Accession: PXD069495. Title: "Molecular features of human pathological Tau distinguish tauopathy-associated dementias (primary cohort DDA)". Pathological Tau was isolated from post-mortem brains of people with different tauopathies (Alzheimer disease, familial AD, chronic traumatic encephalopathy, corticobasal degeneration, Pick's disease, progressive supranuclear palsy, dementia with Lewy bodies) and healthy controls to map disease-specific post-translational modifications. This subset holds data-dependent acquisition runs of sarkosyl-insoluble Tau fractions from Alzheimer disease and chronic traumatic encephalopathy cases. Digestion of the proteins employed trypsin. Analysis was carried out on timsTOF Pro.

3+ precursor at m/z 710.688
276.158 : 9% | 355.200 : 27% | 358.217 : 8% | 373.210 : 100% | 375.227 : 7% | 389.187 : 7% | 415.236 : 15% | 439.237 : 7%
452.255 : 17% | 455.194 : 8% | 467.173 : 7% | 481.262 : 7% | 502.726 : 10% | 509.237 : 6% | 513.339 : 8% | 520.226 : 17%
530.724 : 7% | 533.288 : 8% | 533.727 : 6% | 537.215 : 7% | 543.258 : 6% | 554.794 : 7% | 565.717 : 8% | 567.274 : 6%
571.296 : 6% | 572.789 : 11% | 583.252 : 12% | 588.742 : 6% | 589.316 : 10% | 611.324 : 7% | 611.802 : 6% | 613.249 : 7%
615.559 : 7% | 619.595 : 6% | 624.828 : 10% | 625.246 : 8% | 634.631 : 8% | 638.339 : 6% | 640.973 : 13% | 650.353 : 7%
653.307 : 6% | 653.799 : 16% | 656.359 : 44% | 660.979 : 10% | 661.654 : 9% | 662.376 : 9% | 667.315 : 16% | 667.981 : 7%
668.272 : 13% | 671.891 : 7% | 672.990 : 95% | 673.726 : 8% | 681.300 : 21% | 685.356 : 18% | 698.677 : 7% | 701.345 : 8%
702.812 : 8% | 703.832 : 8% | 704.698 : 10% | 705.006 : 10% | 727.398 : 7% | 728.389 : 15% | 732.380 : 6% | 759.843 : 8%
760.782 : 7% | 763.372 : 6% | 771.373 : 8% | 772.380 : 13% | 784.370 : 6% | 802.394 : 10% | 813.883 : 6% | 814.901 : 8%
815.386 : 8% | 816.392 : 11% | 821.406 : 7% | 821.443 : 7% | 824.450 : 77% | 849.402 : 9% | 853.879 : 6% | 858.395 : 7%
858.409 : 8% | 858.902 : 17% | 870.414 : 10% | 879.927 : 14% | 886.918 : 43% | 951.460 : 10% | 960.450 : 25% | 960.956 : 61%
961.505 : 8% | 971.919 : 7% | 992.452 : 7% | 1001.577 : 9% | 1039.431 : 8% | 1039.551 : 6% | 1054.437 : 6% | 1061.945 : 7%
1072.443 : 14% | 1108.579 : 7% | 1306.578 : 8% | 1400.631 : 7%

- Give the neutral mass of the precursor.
  Result 2129.042 Da; calc: (m/z − 1.00728) × 3.

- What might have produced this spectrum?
  LPFGSSC(pam)TGTFHPAPSVPEK
ID confidence: firm, 99%
Alternative assignments: none found

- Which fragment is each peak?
  y3 at 373.210, y19+++ at 672.990, y8 at 824.450, y6 at 656.359, y17++ at 886.918, y3-H2O at 355.200, y18++ at 960.450, b12++ at 653.799, b4 at 415.236, b17-H2O++ at 870.414, prec-NH3+++ at 705.006, y12-H2O++ at 624.828, y18-H2O++ at 951.460, y16-H2O++ at 849.402, y2 at 276.158, y16++ at 858.409, y15++ at 814.901, y14++ at 771.373, y9 at 961.505, b3 at 358.217, b12 at 1306.578, y7 at 727.398, y10++ at 554.794, y10 at 1108.579, y9++ at 481.262, b19++ at 992.452, y6-H2O at 638.339, b6-H2O at 571.296